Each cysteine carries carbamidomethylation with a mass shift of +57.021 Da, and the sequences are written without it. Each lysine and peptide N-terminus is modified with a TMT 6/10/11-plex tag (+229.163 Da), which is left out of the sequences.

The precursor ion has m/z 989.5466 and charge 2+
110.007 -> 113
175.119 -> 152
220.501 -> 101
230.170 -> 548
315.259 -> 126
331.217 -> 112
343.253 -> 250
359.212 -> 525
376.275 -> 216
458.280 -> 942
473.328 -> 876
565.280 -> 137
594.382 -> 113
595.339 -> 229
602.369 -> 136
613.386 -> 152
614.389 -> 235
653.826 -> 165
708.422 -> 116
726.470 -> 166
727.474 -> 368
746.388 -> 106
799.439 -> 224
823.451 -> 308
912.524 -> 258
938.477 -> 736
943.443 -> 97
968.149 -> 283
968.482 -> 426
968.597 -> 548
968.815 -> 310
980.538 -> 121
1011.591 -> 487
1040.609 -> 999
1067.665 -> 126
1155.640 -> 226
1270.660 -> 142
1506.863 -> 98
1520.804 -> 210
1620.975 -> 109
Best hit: IDHIDDPAEALALLSR
Reliability: 0.99
Modifications: only the fixed ones
Formula: C84[13C]4H145N22[15N]O28
Matched intensity: 45%
Bonds covered: 8 of 15
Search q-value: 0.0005
Neutral mass: 1977.079 Da
Residues the ladder does not order: P7-A10, L11-S15
Assignments: 175.119 y1 | 1040.609 y10 | 1155.640 y11 | 1270.660 y12 | 1520.804 y14 | 343.253 b1 | 458.280 b2 | 595.339 b3 | 708.422 b4 | 823.451 b5 | 938.477 b6 | 653.826 b10(2+) | 315.259 a1 | 980.538 precursor-H2O(2+) | 230.170 cleaved tag
Likely also present: EPTLEIVPLGVEPK, charge 2, m/z 990.10; its peaks: 376.275 y1 | 473.328 y2 | 602.369 y3 | 799.439 b5 | 912.524 b6 | 968.597 y7 | 1011.591 b7 | 1067.665 y8 | 1506.863 b12 | 1620.975 y13

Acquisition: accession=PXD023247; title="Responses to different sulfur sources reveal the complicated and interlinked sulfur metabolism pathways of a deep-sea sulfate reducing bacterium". Origin (species): Oceanidesulfovibrio marinus. Sample conditions: run type: fraction series; strain: CS1; material: cells. Proteins were proteolysed with trypsin. Acquisition details: instrument Q Exactive Plus, fragmentation HCD.